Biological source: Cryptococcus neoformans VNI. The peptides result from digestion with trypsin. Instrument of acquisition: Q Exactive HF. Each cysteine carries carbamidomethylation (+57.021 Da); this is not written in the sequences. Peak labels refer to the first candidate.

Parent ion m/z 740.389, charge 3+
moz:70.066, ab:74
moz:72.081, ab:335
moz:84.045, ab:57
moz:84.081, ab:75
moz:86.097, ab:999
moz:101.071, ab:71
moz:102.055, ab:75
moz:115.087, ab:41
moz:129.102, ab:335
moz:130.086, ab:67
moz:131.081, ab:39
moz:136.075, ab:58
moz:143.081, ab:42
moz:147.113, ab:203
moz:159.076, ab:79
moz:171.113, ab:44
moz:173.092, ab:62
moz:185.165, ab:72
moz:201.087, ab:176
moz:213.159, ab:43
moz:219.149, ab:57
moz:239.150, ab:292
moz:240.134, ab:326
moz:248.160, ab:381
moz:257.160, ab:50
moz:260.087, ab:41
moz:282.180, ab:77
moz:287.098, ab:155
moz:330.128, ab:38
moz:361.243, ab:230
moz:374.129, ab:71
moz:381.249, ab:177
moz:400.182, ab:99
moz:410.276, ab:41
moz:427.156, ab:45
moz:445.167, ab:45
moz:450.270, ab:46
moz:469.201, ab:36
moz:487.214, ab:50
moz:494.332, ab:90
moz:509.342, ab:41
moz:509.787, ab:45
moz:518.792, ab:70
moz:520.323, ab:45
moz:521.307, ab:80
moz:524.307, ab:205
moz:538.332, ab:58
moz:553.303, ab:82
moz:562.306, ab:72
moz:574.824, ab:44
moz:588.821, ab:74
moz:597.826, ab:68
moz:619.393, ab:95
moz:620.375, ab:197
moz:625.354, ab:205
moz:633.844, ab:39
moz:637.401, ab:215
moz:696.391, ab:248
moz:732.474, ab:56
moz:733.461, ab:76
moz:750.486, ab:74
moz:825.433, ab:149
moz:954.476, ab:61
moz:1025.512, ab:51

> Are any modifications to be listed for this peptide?
None to report.

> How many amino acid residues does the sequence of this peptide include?
Peptide length = 22 residues.

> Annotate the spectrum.
147.113  y1 +K
248.160  y2 +T
361.243  y3 +L
524.307  y4 +Y
625.354  y5 +T
696.391  y6 +A
825.433  y7 +E
954.476  y8 +E
1025.512  y9 +A
257.160  b2 +QK
538.332  b5 +PLA
637.401  b6 +V
750.486  b7 +I
518.792  b11²⁺
562.306  b12²⁺ +S
597.826  b13²⁺ +A
129.102  y1-H2O
130.086  y1-NH3
239.150  b2-H2O
240.134  b2-NH3
450.270  b4-NH3
520.323  b5-H2O
521.307  b5-NH3
619.393  b6-H2O
620.375  b6-NH3
732.474  b7-H2O
733.461  b7-NH3
509.787  b11-H2O²⁺
553.303  b12-H2O²⁺
588.821  b13-H2O²⁺
101.071  a1
115.087  AA-CO internal
131.081  SA-CO internal
143.081  AA internal
159.076  SA internal
171.113  AV internal
173.092  AT internal
185.165  VI-CO internal
201.087  AE internal
213.159  VI internal
260.087  GDS internal
282.180  PLA internal
287.098  GGGD internal
330.128  AEE internal
381.249  PLAV internal
410.276  KPLA internal
494.332  PLAVI internal
70.066  immonium P
72.081  immonium V
84.045  immonium E-H2O
84.081  immonium K-NH3
86.097  immonium L/I
102.055  immonium E
136.075  immonium Y

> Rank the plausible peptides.
QKPLAVIGGGDSAAEEATYLTK
Estimated confidence: 0.99

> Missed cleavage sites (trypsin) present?
None present.

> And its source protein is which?
Thioredoxin reductase (CNAG_05847, J9VRX9), residues 182 to 203.